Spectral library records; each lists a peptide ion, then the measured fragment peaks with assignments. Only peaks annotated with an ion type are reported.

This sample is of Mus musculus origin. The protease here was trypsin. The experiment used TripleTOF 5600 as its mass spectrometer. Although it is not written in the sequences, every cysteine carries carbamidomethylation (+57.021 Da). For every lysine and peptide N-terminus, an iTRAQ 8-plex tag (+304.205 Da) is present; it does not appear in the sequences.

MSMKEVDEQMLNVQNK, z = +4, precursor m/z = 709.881
<peaks>
104.052	10 (imm M)
217.082	7 (internal-DE-CO)
228.135	14 (internal-LN)
245.077	14 (internal-DE)
305.209	34 (intact tag)
408.251	8 (a1+)
436.250	53 (b1+)
451.315	47 (y1+)
505.272	15 (b2-H2O+)
523.278	26 (b2+)
548.324	12 (y2-NH3+)
565.357	60 (y2+)
636.307	8 (b3-H2O+)
654.328	12 (b3+)
675.407	10 (y3-H2O+)
676.392	48 (y3-NH3+)
693.415	36 (y3+)
792.484	9 (y4+)
1086.623	23 (b4+)
1187.667	8 (a5+)
1215.656	53 (b5+)
1314.728	30 (b6+)
1429.753	68 (b7+)
1558.794	42 (b8+)
1658.859	19 (a9+)
1686.858	100 (b9+)
1789.904	7 (a10+)
1817.898	37 (b10+)
</peaks>
Match confidence: 99%